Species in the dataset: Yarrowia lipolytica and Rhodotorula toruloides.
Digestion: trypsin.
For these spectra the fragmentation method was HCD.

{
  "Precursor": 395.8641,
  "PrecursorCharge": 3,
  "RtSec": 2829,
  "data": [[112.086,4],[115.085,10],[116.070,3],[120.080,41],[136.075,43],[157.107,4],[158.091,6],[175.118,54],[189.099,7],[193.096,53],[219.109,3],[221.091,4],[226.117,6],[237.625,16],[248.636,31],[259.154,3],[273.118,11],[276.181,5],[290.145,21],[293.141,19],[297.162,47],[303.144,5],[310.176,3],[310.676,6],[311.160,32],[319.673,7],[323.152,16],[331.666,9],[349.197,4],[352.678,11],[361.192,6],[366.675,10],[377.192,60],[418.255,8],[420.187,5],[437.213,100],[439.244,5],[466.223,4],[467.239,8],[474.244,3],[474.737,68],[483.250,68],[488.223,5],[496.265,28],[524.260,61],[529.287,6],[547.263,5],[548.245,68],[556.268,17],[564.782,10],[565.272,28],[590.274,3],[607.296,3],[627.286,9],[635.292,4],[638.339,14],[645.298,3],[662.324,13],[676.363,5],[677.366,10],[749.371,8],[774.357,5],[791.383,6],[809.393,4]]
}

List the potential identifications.
GYRFPQFDR
ID confidence: secure, 99%

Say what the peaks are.
112.086 is immonium R-NH3 | 120.080 is immonium F | 136.075 is immonium Y | 157.107 is y1-H2O | 158.091 is y1-NH3 | 175.118 is y1 | 189.099 is b3^2+ | 193.096 is a2 | 219.109 is y3^2+ | 221.091 is b2 | 226.117 is internal-PQ | 273.118 is y2-NH3 | 290.145 is y2 | 311.160 is b5^2+ | 323.152 is y5-NH3^2+ | 331.666 is y5^2+ | 349.197 is a3 | 366.675 is b6-NH3^2+ | 377.192 is b3 | 420.187 is y3-NH3 | 437.213 is y3 | 467.239 is internal-YRF | 474.244 is y7-H2O^2+ | 474.737 is y7-NH3^2+ | 483.250 is y7^2+ | 496.265 is a4 | 524.260 is b4 | 529.287 is internal-RFPQ | 547.263 is y4-H2O | 548.245 is y4-NH3 | 556.268 is y8-NH3^2+ | 564.782 is y8^2+ | 565.272 is y4 | 645.298 is y5-NH3 | 662.324 is y5 | 749.371 is b6 | 791.383 is y6-H2O | 809.393 is y6

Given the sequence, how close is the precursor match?
Expected m/z 395.8648; deviation -1.9 ppm.